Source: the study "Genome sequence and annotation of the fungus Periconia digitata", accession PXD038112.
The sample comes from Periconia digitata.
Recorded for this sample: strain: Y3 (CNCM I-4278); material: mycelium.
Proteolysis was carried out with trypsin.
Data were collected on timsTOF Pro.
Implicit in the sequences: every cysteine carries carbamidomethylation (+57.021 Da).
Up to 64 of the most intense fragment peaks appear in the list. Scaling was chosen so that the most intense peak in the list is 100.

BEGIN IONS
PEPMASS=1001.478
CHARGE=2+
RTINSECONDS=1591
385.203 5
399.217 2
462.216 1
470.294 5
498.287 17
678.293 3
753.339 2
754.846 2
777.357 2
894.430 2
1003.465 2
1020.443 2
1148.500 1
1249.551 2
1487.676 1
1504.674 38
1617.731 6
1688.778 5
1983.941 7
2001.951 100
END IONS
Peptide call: VDVALPSATQNEVSEDEAK
Match confidence: firm
Mods: none
Monoisotopic mass: 2000.9538 Da
Matched intensity: 92%
Backbone bonds with an ion: 10 of 18
Species: Periconia digitata
Residues whose order the peaks leave open: V1-D2, P6-A8, N11-E12, S14-E15, D16-K19
Explained peaks: parent = 2001.951, y14 = 1504.674, b5 = 498.287, y15 = 1617.731, a5 = 470.294, b4 = 385.203, y16 = 1688.778, y6 = 678.293, y17²⁺ = 894.430, y11 = 1249.551, y9 = 1020.443, y7 = 777.357, y4 = 462.216, y10 = 1148.500